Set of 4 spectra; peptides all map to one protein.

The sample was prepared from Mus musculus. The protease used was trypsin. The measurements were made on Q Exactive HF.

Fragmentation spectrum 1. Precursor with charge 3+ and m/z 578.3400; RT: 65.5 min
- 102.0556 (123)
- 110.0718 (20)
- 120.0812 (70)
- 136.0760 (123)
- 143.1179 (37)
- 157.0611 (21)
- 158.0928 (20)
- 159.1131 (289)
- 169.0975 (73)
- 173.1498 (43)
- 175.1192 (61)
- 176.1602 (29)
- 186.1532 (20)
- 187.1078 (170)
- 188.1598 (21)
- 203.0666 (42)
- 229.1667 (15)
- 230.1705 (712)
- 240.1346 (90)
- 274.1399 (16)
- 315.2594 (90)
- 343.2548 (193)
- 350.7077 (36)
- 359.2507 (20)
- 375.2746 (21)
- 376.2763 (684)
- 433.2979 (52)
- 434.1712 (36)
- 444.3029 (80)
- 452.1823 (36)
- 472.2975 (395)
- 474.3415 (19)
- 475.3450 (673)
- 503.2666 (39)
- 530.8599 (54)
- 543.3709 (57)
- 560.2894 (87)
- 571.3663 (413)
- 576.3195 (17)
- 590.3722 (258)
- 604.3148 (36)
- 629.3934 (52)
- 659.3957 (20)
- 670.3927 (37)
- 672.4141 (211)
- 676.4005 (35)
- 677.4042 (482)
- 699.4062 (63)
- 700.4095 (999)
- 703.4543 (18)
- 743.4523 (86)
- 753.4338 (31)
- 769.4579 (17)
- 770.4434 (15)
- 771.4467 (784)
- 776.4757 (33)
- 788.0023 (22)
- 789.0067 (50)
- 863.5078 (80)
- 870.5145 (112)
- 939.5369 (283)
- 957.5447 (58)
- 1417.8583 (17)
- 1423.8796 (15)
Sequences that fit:
* [TMT6plex]-LEVEAVSVSDVK[TMT6plex] [fairly confident]
What each peak is: b4 at 700.41 | b5 at 771.45 | intact tag at 230.17 | y1 at 376.28 | y2 at 475.35 | y4 at 677.40 | b3 at 571.37 | b2 at 472.30 | VS-CO internal at 159.11 | b7-H2O at 939.54 | y3 at 590.37 | a4 at 672.41 | b1 at 343.25 | VS internal at 187.11 | immonium E at 102.06 | b6 at 870.51 | a1 at 315.26 | a5 at 743.45 | y6 at 863.51 | a2 at 444.30 | VS-H2O internal at 169.10 | b7 at 957.54 | a3 at 543.37 | SD internal at 203.07 | y5 at 776.48 | b5-H2O at 753.43 | y1-NH3 at 359.25 | y4-H2O at 659.40 | SVS internal at 274.14

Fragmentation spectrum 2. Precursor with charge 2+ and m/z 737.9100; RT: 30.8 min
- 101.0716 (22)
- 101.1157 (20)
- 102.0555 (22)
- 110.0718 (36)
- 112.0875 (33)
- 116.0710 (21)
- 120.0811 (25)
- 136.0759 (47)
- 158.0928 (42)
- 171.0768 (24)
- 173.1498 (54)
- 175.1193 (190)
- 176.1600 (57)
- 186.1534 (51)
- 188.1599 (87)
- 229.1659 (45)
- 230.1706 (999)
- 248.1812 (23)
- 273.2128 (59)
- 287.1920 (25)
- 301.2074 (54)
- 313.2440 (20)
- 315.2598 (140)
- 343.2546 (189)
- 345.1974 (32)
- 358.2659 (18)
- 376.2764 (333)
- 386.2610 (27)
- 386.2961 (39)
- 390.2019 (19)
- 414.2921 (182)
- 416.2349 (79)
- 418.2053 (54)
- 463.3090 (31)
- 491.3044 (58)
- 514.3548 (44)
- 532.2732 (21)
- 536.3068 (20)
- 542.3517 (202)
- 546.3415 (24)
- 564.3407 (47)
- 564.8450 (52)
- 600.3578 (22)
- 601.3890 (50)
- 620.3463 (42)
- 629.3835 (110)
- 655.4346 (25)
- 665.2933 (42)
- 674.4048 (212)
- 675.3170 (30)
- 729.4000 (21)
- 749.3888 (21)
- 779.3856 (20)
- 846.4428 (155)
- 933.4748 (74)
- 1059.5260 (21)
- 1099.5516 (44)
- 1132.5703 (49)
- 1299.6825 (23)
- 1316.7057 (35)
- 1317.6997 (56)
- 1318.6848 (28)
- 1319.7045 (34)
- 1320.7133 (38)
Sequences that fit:
* [TMT6plex]-LAQSPEEDK[TMT6plex] [fairly confident]
What each peak is: intact tag at 230.17 | y1 at 376.28 | b3 at 542.35 | b1 at 343.25 | b2 at 414.29 | y5 at 846.44 | a1 at 315.26 | b4 at 629.38 | y6 at 933.47 | y2 at 491.30 | a4 at 601.39 | y8 at 1132.57 | a3 at 514.35 | b8 at 1099.55 | y3 at 620.35 | a2 at 386.30 | immonium Q at 101.07 | immonium E at 102.06 | p-NH3++ at 729.40 | y4 at 749.39 | y1-H2O at 358.27

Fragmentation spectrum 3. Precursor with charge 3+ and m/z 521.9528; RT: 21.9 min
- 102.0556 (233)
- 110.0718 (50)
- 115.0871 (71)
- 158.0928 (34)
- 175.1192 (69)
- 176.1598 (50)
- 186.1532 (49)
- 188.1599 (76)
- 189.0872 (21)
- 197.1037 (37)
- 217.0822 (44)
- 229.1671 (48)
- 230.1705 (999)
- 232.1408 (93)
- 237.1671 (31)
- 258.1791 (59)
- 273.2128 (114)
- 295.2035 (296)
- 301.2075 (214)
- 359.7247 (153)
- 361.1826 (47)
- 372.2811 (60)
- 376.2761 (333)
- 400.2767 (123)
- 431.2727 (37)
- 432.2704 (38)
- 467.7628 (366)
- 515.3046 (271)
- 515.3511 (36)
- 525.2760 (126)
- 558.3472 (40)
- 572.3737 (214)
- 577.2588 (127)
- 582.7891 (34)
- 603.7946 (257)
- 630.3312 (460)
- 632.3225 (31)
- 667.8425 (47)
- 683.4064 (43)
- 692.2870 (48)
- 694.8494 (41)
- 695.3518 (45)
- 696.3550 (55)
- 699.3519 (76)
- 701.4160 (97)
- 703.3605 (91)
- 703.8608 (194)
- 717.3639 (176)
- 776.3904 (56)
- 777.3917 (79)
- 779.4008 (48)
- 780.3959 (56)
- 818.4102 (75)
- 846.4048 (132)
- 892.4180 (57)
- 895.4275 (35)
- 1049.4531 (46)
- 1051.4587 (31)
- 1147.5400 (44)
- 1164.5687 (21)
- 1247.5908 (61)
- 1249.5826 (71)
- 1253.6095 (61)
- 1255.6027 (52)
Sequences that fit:
* [TMT6plex]-AVDDSEEGRK[TMT6plex] [confident]
What each peak is: intact tag at 230.17 | b4 at 630.33 | y6++ at 467.76 | y1 at 376.28 | y3++ at 295.20 | b3 at 515.30 | immonium E at 102.06 | y3-NH3 at 572.37 | b1 at 301.21 | b5 at 717.36 | y4++ at 359.72 | b6 at 846.40 | y7++ at 525.28 | b2 at 400.28 | a1 at 273.21 | y4-NH3 at 701.42 | b5-H2O at 699.35 | a6 at 818.41 | a2 at 372.28 | y2-NH3++ at 258.18 | y8-NH3 at 1147.54 | SE internal at 217.08 | y2-NH3 at 515.35 | y8++ at 582.79 | y9++ at 632.32 | SE-CO internal at 189.09 | y8 at 1164.57

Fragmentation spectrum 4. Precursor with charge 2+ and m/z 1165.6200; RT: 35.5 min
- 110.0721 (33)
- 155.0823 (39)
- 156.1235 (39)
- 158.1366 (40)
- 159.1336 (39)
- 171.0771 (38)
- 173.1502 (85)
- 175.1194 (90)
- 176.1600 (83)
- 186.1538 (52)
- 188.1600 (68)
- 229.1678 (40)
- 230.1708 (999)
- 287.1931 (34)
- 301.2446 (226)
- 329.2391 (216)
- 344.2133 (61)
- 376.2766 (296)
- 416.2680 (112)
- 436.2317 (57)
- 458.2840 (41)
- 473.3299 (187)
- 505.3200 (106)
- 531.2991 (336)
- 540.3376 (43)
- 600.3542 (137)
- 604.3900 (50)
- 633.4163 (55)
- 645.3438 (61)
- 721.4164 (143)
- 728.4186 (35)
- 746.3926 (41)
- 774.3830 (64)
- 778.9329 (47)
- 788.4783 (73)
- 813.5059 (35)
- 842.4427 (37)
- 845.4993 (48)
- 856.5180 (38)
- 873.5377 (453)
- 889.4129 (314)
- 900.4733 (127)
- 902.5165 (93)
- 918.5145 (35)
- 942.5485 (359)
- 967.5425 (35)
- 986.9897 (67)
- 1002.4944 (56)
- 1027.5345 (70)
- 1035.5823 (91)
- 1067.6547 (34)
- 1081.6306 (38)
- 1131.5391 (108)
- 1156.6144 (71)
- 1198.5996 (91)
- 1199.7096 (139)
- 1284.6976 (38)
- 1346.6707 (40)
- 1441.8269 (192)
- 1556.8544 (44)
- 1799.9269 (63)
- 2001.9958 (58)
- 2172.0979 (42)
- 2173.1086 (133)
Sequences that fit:
* [TMT6plex]-VSDNEDLETRPGPSVEK[TMT6plex] [confident]
What each peak is: intact tag at 230.17 | y7 at 942.55 | b3 at 531.30 | b6 at 889.41 | y1 at 376.28 | a1 at 301.24 | b1 at 329.24 | y11 at 1441.83 | y11++ at 721.42 | y9 at 1199.71 | y9++ at 600.35 | y14++ at 900.47 | b2 at 416.27 | b8 at 1131.54 | y2 at 505.32 | y5 at 788.48 | p-H2O++ at 1156.61 | b5 at 774.38 | y14 at 1799.93 | b4 at 645.34 | y16 at 2002.00 | b7 at 1002.49 | y3 at 604.39 | y6 at 845.50 | y12++ at 778.93 | y12 at 1556.85 | a5 at 746.39 | PG internal at 155.08 | y8-NH3 at 1081.63

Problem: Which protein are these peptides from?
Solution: Cardiomyopathy-associated protein 5 (Cmya5, Q70KF4).